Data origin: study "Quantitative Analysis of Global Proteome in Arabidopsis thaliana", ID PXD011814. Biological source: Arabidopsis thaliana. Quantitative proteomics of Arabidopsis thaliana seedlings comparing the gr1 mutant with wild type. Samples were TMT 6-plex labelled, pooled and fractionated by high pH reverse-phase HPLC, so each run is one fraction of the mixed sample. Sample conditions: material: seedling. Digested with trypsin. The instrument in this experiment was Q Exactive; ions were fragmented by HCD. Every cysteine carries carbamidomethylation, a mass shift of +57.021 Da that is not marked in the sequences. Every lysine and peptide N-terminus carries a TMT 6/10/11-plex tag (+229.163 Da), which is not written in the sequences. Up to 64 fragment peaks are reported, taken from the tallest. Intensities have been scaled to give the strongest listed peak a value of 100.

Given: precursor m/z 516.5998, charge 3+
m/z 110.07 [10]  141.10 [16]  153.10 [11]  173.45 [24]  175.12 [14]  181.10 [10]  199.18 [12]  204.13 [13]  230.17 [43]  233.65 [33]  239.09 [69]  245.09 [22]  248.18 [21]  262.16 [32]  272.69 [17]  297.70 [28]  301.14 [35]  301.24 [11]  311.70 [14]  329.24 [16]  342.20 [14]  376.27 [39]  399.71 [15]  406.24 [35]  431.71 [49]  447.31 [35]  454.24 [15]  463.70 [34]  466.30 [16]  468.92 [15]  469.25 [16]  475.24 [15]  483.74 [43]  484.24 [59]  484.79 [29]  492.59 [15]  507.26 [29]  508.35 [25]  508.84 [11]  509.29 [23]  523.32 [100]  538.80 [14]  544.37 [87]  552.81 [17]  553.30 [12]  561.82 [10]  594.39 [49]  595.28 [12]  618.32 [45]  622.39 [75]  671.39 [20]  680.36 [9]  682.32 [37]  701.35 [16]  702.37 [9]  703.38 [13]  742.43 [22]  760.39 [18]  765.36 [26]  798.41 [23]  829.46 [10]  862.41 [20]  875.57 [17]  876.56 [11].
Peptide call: VHGVPM(+15.99)STATM(+15.99)R
Est. probability: 99%
Alternatives: none
Mods: oxidation on M6 and oxidation on M11
Monoisotopic mass: 1546.7799 Da
Matched intensity: 38%
Bond coverage: 7 of 11
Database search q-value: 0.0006
Annotation:
- H immonium, 110.07
- y1, 175.12
- whole tag, 230.17
- b2 2+, 233.65
- b3 2+, 262.16
- a1, 301.24
- b4 2+, 311.70
- b1, 329.24
- y8-CH4SO 2+, 431.71
- y8 2+, 463.70
- b2, 466.30
- b3, 523.32
- a4, 594.39
- y5, 595.28
- y6-CH4SO, 618.32
- b4, 622.39
- y6, 682.32
- y7-CH4SO, 765.36
- y8-CH4SO, 862.41